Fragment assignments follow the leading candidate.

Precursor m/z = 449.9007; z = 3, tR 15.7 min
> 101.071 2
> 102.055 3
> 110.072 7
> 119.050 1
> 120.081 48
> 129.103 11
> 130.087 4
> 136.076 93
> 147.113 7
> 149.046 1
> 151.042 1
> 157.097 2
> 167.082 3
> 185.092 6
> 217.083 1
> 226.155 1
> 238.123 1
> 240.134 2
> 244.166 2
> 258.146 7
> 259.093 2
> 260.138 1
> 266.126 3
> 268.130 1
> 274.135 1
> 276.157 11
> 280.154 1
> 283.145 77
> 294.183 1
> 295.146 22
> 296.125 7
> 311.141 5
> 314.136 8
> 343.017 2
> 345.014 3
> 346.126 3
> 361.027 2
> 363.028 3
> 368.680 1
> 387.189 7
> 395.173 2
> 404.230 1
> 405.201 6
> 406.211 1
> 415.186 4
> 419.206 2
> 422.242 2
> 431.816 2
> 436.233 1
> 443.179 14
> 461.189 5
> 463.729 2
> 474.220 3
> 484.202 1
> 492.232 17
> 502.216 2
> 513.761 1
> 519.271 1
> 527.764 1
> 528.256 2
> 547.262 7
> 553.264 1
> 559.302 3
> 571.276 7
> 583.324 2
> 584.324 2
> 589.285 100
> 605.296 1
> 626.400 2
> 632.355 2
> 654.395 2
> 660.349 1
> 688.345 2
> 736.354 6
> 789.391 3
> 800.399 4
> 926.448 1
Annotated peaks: 101.071 [immonium Q]; 102.055 [immonium E]; 110.072 [immonium H]; 120.081 [immonium F]; 129.103 [y1-H2O]; 130.087 [y1-NH3]; 147.113 [y1]; 274.135 [b4++]; 280.154 [y4++]; 294.183 [y2]; 404.230 [y3-H2O]; 419.206 [b3]; 422.242 [y3]; 463.729 [b7++]; 513.761 [y8-H2O++]; 519.271 [a4]; 527.764 [b8++]; 547.262 [b4]; 559.302 [y4]; 632.355 [a5]; 660.349 [b5]; 688.345 [y5]; 789.391 [b6]; 926.448 [b7]
Candidates:
* FRDQIEHQFK	99%
PTMs: none
Formula: C61H90N18O17
Mass error: +5.3 ppm
Intensity explained: 20%
Backbone bonds with an ion: 7 of 9
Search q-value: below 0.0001
Species: Saccharomyces cerevisiae
Precursor neutral mass: 1346.680 Da
Likely interfering peptide: YFPSEEK/2 at m/z 450.21, with 276.157 [y2]; 311.141 [b2]; 405.201 [y3]; 492.232 [y4]; 589.285 [y5]; 736.354 [y6]

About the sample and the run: The sample was taken from Saccharomyces cerevisiae. Sample details: material: mitochondria; genotype: wild type; method: Orbitrap Exploris 480, DDA positive mode. Digestion: trypsin. Fragmentation was done with HCD.